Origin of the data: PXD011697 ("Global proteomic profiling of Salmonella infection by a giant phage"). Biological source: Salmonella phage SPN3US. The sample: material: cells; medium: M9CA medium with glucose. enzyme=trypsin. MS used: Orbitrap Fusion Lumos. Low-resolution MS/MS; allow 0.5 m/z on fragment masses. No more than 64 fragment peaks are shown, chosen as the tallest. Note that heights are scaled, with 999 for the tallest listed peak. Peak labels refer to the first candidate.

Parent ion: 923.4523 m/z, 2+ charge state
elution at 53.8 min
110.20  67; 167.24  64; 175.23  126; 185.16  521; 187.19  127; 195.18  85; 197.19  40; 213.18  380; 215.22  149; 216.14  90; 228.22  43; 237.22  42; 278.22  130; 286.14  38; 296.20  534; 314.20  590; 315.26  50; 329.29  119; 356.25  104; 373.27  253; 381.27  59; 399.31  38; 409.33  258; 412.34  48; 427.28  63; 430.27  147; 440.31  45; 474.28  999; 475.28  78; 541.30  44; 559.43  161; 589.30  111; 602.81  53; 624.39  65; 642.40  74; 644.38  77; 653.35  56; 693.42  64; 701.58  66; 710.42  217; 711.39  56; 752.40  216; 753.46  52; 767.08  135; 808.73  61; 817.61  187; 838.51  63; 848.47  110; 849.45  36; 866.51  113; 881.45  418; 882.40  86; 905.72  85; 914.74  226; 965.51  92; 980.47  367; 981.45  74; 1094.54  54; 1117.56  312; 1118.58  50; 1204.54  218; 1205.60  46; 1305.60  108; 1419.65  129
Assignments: y1 +R (175.23) | y3 +PT (373.27) | y4 +T (474.28) | y5 +D (589.30) | y6 +Y (752.40) | y7 +E (881.45) | y8 +V (980.47) | y9 +H (1117.56) | y9++ (559.43) | y10 +S (1204.54) | y10++ (602.81) | y11 +T (1305.60) | y11++ (653.35) | y12 +N (1419.65) | y12++ (710.42) | y13++ +I (767.08) | y14++ +T (817.61) | b2 +(ac)-GI (213.18) | b3 +T (314.20) | b4 +I (427.28) | b5 +N (541.30) | b6 +T (642.40) | b8 +SH (866.51) | b9 +V (965.51) | b10 +E (1094.54) | y3-NH3 (356.25) | y11-H2O++ (644.38) | b2-H2O (195.18) | b3-H2O (296.20) | b4-H2O (409.33) | b6-H2O (624.39) | b8-H2O (848.47) | a2 (185.16) | a3 (286.14) | a4 (399.31) | a8 (838.51) | precursor-H2O++ (914.74) | imm(H) (110.20) | y4 isotope (475.28) | y6 isotope (753.46) | y7 isotope (882.40) | y8 isotope (981.45) | y9 isotope (1118.58) | y10 isotope (1205.60)
Call: (ac)-GITINTSHVEYDTPTR
Assignment confidence: 0.85
Mods: acetylation on the N-terminus
Theoretical neutral mass: 1844.8905 Da
Intensity explained: 84%
Cleavages seen: 13 of 15
Observed mass: 1844.890 Da
Stretches of unproven order: G1-I2, P14-T15